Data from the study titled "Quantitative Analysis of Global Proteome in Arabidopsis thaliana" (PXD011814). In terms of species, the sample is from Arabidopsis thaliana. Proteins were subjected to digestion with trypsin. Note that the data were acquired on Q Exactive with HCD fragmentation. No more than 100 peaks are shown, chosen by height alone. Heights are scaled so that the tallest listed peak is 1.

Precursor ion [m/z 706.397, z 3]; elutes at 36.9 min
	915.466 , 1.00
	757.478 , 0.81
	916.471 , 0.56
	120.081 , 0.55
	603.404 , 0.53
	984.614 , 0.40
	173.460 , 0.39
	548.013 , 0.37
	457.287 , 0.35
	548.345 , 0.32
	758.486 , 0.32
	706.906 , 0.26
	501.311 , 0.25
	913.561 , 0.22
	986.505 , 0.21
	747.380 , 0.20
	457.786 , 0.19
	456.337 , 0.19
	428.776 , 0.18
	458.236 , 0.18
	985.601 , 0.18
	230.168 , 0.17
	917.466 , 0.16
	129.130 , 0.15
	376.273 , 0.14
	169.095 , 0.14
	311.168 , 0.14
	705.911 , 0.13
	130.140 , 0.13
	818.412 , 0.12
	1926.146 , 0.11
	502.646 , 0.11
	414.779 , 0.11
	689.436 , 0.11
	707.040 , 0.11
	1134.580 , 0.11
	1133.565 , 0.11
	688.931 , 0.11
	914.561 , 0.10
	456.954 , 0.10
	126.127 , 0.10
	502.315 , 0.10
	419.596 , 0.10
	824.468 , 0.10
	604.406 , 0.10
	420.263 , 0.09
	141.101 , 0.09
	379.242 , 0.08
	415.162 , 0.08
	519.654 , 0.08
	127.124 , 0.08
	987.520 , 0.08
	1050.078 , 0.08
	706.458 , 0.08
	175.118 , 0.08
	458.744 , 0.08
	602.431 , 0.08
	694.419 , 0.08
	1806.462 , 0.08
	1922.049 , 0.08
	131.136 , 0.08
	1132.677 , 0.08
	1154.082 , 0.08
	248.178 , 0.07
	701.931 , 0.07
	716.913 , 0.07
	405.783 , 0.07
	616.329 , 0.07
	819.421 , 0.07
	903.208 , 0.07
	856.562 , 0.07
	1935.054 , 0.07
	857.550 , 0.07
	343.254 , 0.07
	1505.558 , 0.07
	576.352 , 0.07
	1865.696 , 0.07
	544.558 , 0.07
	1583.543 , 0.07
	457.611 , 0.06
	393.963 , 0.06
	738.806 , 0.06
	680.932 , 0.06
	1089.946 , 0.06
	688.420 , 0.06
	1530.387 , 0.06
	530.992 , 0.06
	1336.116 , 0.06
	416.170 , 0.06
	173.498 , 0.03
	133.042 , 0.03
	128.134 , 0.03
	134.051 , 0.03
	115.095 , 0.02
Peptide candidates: {"(tmt)-LIFPGVGAFAPAMDVLNR": "high"}
Formula: C96[13C]4H158N23[15N]O24S
Share of listed intensity explained: 55%
Backbone bonds with an ion: 13 of 17
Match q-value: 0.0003
Measured neutral mass: 2116.169 Da
Peaks accounted for:
| m/z | ion |
|---|---|
| 175.118 | y1+ +R |
| 501.311 | y4+ +VLN |
| 616.329 | y5+ +D |
| 747.380 | y6+ +M |
| 818.412 | y7+ +A |
| 915.466 | y8+ +P |
| 458.236 | y8++ |
| 986.505 | y9+ +A |
| 1133.565 | y10+ +F |
| 343.254 | b1+ +(tmt)-L |
| 456.337 | b2+ +I |
| 603.404 | b3+ +F |
| 757.478 | b5+ +PG |
| 913.561 | b7+ +VG |
| 984.614 | b8+ +A |
| 141.101 | internal AP-CO |
| 169.095 | internal AP |
| 311.168 | internal PGVG |
| 415.162 | internal PAMD |
| 120.081 | immonium F |
| 230.168 | intact tag |
| 126.127 | reporter ion |
| 127.124 | reporter ion |
| 128.134 | reporter ion |
| 129.130 | reporter ion |
| 130.140 | reporter ion |
| 131.136 | reporter ion |
| 502.315 | y4+ M+1 |
| 604.406 | b3+ M+1 |
| 758.486 | b5+ M+1 |
| 819.421 | y7+ M+1 |
| 914.561 | b7+ M+1 |
| 916.471 | y8+ M+1 |
| 917.466 | y8+ M+2 |